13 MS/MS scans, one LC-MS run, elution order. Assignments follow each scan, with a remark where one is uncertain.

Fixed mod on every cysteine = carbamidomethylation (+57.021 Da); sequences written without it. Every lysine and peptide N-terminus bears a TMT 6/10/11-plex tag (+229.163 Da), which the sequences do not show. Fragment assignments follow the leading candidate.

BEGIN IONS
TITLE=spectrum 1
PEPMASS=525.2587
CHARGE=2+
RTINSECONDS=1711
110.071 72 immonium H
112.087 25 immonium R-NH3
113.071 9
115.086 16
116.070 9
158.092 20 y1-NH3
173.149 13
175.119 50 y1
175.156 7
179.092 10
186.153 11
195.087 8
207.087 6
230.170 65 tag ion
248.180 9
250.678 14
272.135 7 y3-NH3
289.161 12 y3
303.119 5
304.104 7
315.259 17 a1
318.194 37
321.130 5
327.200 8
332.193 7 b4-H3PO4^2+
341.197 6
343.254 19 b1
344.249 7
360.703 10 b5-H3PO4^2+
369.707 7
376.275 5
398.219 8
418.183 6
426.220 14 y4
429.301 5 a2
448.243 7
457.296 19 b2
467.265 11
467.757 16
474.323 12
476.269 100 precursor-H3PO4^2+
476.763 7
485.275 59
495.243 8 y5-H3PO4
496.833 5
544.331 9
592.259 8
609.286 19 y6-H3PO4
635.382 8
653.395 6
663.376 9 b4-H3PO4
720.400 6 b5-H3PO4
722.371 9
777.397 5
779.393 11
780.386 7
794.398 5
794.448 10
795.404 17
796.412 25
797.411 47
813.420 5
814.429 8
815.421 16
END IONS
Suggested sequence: LNS(+79.97)HGGR
Reliability: 99%
Elemental formula: C37[13C]4H70N14[15N]O15P
Intensity explained: 48%
Bonds covered: 5 of 6
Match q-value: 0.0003

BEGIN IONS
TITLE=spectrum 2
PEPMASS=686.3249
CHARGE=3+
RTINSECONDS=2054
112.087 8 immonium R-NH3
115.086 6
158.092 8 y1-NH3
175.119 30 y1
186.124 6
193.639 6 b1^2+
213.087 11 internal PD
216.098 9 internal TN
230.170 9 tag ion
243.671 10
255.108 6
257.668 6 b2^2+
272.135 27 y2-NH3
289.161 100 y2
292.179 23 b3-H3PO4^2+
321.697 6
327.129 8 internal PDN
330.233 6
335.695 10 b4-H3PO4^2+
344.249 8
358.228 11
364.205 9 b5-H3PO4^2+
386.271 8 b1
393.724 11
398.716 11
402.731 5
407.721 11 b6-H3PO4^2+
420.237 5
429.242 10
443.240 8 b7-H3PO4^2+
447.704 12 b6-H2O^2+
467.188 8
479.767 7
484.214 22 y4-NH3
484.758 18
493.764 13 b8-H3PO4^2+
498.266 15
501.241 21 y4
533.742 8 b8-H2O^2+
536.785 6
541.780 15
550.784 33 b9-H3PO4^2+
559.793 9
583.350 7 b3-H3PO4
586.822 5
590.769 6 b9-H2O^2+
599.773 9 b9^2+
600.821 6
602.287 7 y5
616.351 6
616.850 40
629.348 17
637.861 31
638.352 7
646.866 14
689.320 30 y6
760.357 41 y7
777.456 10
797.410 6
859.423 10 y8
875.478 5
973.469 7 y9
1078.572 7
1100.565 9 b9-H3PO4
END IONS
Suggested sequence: RQS(+79.97)SGSATNVASTPDNR
Reliability: 95%
Elemental formula: C75[13C]4H135N27[15N]O34P
Intensity explained: 61%
Bonds covered: 10 of 16

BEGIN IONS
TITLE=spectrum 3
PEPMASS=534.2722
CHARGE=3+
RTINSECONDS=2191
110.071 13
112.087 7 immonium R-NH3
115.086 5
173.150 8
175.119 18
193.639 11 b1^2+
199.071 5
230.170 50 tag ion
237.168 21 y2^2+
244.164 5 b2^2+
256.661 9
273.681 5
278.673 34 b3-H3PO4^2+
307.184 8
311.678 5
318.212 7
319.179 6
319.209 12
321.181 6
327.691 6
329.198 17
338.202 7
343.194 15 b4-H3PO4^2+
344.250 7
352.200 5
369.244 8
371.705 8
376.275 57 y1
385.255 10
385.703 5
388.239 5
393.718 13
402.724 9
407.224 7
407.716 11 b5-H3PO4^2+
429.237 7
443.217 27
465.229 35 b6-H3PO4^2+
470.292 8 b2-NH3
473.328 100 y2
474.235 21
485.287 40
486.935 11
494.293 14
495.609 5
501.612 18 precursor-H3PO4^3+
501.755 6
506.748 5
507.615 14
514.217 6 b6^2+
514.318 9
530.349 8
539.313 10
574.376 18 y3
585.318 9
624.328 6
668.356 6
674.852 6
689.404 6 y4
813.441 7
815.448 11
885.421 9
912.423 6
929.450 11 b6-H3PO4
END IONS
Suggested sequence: RTS(+79.97)EEDTPK
Reliability: 98%
Elemental formula: C58[13C]8H112N15[15N]2O26P
Intensity explained: 48%
Bonds covered: 6 of 8

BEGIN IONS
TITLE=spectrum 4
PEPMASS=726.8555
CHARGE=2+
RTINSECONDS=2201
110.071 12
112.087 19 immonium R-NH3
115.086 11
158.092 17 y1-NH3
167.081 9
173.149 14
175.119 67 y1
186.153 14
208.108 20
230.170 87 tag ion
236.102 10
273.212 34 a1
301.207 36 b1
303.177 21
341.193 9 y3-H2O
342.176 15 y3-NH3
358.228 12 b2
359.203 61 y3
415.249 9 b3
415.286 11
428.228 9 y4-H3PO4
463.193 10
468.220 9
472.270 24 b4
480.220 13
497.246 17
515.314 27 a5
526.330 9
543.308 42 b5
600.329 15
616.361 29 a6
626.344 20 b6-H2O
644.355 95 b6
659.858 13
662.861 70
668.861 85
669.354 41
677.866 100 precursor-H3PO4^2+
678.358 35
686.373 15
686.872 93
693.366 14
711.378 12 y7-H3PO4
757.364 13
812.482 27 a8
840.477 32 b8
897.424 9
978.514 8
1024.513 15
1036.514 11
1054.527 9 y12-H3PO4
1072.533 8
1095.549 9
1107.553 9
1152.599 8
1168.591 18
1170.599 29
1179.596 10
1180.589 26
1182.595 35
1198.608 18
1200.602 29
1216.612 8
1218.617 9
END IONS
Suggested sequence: AGGGATPVSS(+79.97)PSR
Reliability: 95%
Elemental formula: C54[13C]4H99N17[15N]O23P
Intensity explained: 49%
Bonds covered: 9 of 12
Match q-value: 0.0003

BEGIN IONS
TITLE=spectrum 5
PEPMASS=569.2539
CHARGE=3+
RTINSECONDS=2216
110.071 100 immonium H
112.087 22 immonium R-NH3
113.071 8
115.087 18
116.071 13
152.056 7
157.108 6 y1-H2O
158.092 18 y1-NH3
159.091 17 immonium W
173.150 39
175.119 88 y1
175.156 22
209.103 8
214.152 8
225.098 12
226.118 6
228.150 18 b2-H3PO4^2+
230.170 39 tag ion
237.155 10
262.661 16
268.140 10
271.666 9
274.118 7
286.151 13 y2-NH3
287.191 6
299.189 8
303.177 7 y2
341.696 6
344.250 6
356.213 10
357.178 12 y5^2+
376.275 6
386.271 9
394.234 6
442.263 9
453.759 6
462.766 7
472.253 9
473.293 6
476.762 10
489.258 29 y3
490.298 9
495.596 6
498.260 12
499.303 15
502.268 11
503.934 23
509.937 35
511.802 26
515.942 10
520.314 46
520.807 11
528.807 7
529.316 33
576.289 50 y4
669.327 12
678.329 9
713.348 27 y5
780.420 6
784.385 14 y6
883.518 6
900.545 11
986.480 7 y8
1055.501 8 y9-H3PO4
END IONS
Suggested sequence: S(+79.97)RS(+79.97)TTAHSWQR
Reliability: 45%
Close rivals: S(+79.97)RSTT(+79.97)AHSWQR (prob. 40%); S(+79.97)RST(+79.97)TAHSWQR (prob. 10%)

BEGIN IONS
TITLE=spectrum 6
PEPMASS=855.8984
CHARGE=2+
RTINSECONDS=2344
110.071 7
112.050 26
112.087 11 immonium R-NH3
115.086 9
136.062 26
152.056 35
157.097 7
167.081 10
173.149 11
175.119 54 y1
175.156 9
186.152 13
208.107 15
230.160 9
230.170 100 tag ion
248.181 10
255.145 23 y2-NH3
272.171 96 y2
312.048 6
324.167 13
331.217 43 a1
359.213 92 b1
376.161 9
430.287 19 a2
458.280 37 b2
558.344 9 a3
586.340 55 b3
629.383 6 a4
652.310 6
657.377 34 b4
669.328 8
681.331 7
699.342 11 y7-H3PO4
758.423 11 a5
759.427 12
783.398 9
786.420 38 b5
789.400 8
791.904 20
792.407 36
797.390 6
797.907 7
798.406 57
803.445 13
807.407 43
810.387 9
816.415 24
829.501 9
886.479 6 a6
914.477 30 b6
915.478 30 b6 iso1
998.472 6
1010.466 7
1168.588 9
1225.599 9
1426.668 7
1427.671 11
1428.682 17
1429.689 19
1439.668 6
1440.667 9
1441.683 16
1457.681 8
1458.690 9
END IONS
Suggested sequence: EVQAEQPSSSS(+79.97)PR
Reliability: 70%
Close rivals: EVQAEQPS(+79.97)SSSPR (prob. 10%); EVQAEQPSSS(+79.97)SPR (prob. 10%); EVQAEQPSS(+79.97)SSPR (prob. 5%)

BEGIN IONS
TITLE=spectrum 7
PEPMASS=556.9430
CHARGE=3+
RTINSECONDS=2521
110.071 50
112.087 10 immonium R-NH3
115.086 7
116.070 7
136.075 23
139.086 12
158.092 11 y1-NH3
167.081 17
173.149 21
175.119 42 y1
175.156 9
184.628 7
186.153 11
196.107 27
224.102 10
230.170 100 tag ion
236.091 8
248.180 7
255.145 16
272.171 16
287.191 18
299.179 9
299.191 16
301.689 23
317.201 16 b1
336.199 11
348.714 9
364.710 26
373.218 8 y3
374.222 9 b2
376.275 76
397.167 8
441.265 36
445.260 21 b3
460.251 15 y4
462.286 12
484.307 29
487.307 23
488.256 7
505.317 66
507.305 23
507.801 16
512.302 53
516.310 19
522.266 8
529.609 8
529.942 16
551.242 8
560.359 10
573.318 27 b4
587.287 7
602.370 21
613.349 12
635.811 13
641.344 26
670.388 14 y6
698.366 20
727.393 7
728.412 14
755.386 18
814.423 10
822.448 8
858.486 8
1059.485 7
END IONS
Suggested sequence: SGAQASST(+79.97)PLSPTR
Reliability: 45%
Close rivals: SGAQAS(+79.97)STPLSPTR (prob. 25%); SGAQASS(+79.97)TPLSPTR (prob. 15%)

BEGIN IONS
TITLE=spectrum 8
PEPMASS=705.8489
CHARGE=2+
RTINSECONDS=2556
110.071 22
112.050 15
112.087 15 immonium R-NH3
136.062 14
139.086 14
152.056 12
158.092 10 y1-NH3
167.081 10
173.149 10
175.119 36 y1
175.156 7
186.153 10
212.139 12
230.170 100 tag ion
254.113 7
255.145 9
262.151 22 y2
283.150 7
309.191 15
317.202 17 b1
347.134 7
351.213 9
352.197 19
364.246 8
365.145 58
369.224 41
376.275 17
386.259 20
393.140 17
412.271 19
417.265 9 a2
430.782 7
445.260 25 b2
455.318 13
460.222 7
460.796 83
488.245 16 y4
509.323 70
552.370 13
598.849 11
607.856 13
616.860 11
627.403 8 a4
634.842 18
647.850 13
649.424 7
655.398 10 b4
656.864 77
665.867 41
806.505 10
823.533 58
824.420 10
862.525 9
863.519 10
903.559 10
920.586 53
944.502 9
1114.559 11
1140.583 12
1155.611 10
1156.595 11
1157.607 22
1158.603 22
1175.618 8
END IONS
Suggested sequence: SQPLTS(+79.97)PESR
Reliability: 75%
Close rivals: SQPLT(+79.97)SPESR (prob. 15%)

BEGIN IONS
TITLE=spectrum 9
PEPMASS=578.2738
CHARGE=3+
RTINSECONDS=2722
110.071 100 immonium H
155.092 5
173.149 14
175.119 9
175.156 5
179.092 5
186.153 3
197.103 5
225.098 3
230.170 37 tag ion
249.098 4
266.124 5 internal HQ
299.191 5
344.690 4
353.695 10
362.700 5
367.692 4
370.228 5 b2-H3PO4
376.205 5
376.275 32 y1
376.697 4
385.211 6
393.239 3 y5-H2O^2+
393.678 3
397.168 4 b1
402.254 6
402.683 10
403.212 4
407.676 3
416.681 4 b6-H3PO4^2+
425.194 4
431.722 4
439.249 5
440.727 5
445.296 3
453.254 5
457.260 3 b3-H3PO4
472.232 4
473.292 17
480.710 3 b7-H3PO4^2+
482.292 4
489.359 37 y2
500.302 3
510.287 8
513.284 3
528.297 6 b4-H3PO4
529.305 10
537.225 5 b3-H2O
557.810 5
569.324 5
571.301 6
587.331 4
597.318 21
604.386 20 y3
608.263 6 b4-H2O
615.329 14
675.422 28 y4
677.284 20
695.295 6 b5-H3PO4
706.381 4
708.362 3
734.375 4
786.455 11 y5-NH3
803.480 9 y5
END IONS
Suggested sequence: S(+79.97)ASAS(+79.97)HQADIK
Reliability: 95%
Elemental formula: C61[13C]8H117N17[15N]2O28P2
Intensity explained: 53%
Bonds covered: 6 of 10

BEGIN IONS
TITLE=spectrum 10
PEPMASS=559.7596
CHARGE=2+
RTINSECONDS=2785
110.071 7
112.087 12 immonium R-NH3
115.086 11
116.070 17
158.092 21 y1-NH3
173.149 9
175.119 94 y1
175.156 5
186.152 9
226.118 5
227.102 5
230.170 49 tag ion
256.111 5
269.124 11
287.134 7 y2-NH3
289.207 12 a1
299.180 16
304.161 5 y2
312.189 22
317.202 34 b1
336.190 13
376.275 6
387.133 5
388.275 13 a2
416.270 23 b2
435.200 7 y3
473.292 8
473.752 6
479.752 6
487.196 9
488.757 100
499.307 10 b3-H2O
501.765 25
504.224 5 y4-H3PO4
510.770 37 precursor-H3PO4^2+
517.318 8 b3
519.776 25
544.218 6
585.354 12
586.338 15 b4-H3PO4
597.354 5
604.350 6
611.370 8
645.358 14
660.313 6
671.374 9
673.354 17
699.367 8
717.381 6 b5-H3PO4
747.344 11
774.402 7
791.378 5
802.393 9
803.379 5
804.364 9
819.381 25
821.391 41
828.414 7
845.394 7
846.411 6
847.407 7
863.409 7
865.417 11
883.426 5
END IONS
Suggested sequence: SVTS(+79.97)MER
Reliability: 98%
Elemental formula: C39[13C]4H77N11[15N]O18PS
Intensity explained: 38%
Bonds covered: 6 of 6
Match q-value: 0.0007

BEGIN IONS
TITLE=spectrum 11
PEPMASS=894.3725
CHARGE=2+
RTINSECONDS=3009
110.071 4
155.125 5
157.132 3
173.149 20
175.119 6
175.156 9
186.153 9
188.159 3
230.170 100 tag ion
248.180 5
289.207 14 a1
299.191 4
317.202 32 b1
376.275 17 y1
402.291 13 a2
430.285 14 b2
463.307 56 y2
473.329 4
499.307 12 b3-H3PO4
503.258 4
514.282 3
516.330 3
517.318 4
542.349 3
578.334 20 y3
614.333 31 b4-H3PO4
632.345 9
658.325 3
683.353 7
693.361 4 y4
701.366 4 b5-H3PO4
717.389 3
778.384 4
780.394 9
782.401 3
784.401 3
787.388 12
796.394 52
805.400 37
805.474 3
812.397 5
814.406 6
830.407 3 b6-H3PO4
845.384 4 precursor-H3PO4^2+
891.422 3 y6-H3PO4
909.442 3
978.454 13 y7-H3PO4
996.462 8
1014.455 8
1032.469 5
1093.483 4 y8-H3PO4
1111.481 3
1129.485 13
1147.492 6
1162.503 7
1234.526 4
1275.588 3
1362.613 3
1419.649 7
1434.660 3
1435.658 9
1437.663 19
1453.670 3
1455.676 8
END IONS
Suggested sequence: SLS(+79.97)DSES(+79.97)DDSK
Reliability: 50%
Close rivals: SLSDS(+79.97)ES(+79.97)DDSK (prob. 30%); SLS(+79.97)DS(+79.97)ESDDSK (prob. 20%)

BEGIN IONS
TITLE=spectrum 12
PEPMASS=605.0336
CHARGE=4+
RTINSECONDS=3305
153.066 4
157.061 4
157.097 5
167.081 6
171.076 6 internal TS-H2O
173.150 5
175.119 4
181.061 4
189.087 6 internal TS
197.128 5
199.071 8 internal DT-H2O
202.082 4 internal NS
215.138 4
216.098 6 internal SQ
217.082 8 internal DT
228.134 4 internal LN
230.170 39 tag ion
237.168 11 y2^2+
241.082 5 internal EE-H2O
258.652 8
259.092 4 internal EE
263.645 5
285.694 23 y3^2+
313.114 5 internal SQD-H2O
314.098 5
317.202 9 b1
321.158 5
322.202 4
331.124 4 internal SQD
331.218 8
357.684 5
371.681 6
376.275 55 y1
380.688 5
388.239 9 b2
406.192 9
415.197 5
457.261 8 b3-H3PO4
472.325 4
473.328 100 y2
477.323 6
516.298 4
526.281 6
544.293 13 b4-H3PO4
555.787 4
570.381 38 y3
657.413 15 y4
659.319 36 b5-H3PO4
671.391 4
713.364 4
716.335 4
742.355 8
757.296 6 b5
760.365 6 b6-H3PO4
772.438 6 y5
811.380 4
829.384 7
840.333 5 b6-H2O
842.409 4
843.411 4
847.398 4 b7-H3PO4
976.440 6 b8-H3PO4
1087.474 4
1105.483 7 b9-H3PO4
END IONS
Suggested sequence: SAS(+79.97)SDTSEELNSQDSPPK
Reliability: 80%
Close rivals: SASS(+79.97)DTSEELNSQDSPPK (prob. 15%)

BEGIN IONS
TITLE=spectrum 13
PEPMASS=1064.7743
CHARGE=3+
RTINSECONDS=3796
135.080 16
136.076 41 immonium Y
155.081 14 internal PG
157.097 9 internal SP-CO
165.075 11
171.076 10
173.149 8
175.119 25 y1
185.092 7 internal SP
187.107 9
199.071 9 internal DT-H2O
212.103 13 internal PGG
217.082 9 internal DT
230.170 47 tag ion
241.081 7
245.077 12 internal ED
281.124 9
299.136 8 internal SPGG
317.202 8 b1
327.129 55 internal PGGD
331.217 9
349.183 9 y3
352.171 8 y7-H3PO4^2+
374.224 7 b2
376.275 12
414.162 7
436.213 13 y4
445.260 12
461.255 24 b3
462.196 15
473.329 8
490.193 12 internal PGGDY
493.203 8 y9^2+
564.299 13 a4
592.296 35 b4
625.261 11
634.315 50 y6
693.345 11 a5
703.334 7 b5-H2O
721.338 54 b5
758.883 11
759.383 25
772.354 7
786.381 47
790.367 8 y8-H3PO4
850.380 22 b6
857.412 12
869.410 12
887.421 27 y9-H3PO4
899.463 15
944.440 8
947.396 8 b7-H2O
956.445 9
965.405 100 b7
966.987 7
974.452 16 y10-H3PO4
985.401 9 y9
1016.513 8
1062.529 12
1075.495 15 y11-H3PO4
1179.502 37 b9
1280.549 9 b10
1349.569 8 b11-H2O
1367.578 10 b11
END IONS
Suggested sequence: SGSMEEDVDTSPGGDYYTSPSS(+79.97)PTSSSR
Reliability: 99%
Elemental formula: C124[13C]4H196N32[15N]O58PS
Intensity explained: 71%
Bonds covered: 15 of 27

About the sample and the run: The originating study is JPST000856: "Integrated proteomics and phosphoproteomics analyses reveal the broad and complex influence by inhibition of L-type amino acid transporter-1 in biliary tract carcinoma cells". Sample from Homo sapiens. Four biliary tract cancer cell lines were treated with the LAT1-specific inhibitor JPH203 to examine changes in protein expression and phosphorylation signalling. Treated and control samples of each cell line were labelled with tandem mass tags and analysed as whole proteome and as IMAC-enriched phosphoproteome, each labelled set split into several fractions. Recorded for this sample: strain: HuCCT1; material: biliary tract cancer cells; extract: IMAC phosphopeptide enrichment. The digestion used trypsin. Acquisition instrument: Q Exactive.